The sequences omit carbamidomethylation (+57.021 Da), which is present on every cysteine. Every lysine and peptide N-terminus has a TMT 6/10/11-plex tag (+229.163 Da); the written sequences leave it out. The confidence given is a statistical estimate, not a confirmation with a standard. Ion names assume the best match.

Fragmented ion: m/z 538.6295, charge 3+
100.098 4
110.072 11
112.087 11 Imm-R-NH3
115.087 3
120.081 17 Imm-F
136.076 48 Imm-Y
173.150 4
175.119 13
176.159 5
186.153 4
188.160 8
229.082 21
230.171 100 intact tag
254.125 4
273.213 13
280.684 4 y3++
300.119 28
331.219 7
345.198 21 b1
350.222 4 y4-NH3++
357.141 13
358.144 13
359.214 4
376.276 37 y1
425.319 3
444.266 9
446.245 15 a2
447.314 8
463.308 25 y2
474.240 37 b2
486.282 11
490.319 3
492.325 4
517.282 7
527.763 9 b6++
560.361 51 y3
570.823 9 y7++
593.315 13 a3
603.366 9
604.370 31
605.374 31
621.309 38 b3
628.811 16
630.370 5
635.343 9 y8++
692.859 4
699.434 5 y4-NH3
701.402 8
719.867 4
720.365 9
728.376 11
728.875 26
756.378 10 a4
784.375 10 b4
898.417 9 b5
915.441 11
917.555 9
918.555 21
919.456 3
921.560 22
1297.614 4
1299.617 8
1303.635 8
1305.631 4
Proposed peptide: DEFYNRPSK, high
Mods: only the fixed ones; Share of listed intensity explained: 52%; Cleavages seen: 8 of 8; Order not shown by the fragments: none

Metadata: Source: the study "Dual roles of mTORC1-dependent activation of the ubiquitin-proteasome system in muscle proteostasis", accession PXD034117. Origin (species): Mus musculus. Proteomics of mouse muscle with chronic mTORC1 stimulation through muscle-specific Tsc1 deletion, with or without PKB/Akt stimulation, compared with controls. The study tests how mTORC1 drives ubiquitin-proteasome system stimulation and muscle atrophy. Sample details: material: skeletal muscle. The sample was digested using trypsin. Source instrument: Q Exactive HF.